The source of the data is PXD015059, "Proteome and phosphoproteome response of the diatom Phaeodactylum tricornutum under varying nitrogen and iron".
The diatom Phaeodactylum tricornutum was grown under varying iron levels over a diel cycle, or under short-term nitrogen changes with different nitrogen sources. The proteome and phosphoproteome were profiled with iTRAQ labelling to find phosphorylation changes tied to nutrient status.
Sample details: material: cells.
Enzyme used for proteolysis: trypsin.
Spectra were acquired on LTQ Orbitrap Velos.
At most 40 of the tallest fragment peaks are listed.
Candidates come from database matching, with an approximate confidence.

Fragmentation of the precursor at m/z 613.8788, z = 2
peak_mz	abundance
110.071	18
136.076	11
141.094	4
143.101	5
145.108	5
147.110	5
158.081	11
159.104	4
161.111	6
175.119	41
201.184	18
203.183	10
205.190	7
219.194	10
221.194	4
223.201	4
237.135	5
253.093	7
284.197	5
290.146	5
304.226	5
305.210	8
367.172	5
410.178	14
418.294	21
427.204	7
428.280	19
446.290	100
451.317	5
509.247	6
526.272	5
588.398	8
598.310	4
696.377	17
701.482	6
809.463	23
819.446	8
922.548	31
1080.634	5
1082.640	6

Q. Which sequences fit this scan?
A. {"[iTRAQ8plex]-LIGIVHDR": "99%"}

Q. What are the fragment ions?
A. 175.119 y1 | 809.463 y7 | 418.294 b1 | 110.071 imm. H | 696.377 y6 | 410.178 y3-NH3 | 588.398 b3 | 305.210 whole tag | 427.204 y3 | 701.482 b4 | 509.247 y4-NH3 | 284.197 internal IGI | 526.272 y4 | 290.146 y2

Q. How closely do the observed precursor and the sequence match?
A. theoretical_mz=613.8798; error=-1.6 ppm.